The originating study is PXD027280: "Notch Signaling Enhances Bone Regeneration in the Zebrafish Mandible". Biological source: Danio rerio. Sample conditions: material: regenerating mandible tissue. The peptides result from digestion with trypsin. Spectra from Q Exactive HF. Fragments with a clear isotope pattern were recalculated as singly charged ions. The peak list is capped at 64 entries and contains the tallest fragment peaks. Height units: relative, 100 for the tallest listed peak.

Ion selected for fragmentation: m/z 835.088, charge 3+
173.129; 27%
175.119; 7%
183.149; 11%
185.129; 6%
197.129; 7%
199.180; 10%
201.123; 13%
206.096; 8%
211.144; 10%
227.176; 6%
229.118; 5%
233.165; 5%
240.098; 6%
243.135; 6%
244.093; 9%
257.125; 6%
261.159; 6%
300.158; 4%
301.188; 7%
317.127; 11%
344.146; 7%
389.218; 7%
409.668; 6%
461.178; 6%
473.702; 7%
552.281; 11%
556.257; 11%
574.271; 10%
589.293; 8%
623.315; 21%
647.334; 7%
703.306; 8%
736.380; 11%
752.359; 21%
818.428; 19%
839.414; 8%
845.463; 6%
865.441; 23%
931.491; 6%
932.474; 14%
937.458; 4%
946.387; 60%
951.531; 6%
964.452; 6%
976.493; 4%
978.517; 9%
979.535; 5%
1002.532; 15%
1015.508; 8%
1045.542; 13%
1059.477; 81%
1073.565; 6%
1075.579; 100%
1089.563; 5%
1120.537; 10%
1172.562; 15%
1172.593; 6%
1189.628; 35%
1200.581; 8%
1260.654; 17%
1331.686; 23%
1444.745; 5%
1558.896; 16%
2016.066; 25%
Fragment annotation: PL-CO internal at 183.149, IA internal at 185.129, II-CO internal at 199.180, y2-NH3 at 201.123, PL internal at 211.144, II internal at 227.176, LE internal at 243.135, DQ internal at 244.093, AAN internal at 257.125, b2 at 317.127, y4 at 389.218, b4 at 461.178, y5 at 552.281, b5-H2O at 556.257, b5 at 574.271, y6 at 623.315, b6 at 703.306, y7 at 752.359, y8 at 865.441, b8 at 946.387, y9 at 978.517, b9 at 1059.477, y10 at 1075.579, b10 at 1172.562, y11-NH3 at 1172.593, y11 at 1189.628, y12 at 1260.654, y13 at 1331.686
Possible peptides:
#1 M[Carbamidomethyl]QGSLEDQIIAANPLLEAYGNAK (prob. 40%)
#2 [Carbamidomethyl]-MQGSLEDQIIAANPLLEAYGNAK (prob. 35%)
Measured neutral mass: 2502.242 Da